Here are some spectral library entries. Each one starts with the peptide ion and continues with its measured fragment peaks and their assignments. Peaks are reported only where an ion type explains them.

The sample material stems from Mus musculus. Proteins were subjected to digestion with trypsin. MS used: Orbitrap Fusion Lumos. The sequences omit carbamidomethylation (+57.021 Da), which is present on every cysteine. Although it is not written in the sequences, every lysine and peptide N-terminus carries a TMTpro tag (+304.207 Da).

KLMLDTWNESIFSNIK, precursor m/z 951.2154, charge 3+
120.081;44 "Imm-F"
159.092;13 "Imm-W"
244.094;7 "int(NE)"
305.216;27 "intact tag"
369.263;8 "b1++"
425.806;9 "b2++"
451.322;100 "y1"
491.328;19 "b3++"
547.869;12 "b4++"
564.409;27 "y2"
605.383;67 "b5++"
646.899;9 "b6-H2O++"
655.907;36 "b6++"
678.451;26 "y3"
737.520;20 "b1"
748.947;16 "b7++"
765.484;49 "y4"
805.969;30 "b8++"
850.608;10 "b2"
870.492;24 "b9++"
905.004;23 "b10-H2O++"
912.555;44 "y5"
914.009;18 "b10++"
962.043;6 "b11-NH3++"
1025.633;8 "y6"
1094.727;6 "b4"
1112.675;9 "y7"
1209.762;15 "b5"
1310.810;6 "b6"
Match probability: 0.99

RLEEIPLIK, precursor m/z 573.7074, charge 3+
305.216;41 "intact tag"
416.746;76 "b4++"
451.325;100 "y1"
461.315;18 "b1"
473.296;17 "b5++"
499.828;16 "y6-H2O++"
521.817;57 "b6++"
564.401;49 "y2"
578.360;33 "b7++"
677.497;18 "y3"
686.413;20 "b3-NH3"
703.440;21 "b3"
774.545;46 "y4"
804.493;19 "a4"
815.460;39 "b4-NH3"
832.487;72 "b4"
928.550;30 "b5-NH3"
1127.713;39 "y7-H2O"
1155.720;24 "b7"
1240.811;35 "y8-H2O"
Match probability: 0.99

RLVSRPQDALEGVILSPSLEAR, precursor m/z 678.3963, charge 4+
157.098;7 "int(GV)"
175.120;21 "y1"
185.094;8 "int(SP)"
246.157;17 "y2"
305.216;10 "intact tag"
336.688;11 "y6++"
419.587;10 "b8+++"
488.284;6 "y4"
542.981;24 "b12+++"
575.318;21 "y5"
620.367;9 "b8-NH3++"
628.878;33 "b8++"
655.884;10 "b9-NH3++"
672.370;62 "y6"
759.404;47 "y7"
776.945;7 "b11-NH3++"
785.461;19 "b11++"
805.458;19 "b12-NH3++"
813.970;100 "b12++"
854.485;6 "y8-H2O"
855.000;8 "b13-NH3++"
863.505;73 "b13++"
872.489;31 "y8"
920.052;17 "b14++"
985.579;8 "y9"
Match probability: 0.99

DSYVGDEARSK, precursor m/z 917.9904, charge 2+
420.243;78 "b1"
507.273;43 "b2"
642.347;66 "a3"
670.339;88 "b3"
694.443;35 "y3"
765.485;42 "y4"
769.413;79 "b4"
894.527;77 "y5"
941.461;100 "b6"
1066.573;45 "y7"
1070.497;73 "b7"
1141.547;45 "b8"
Match probability: 0.90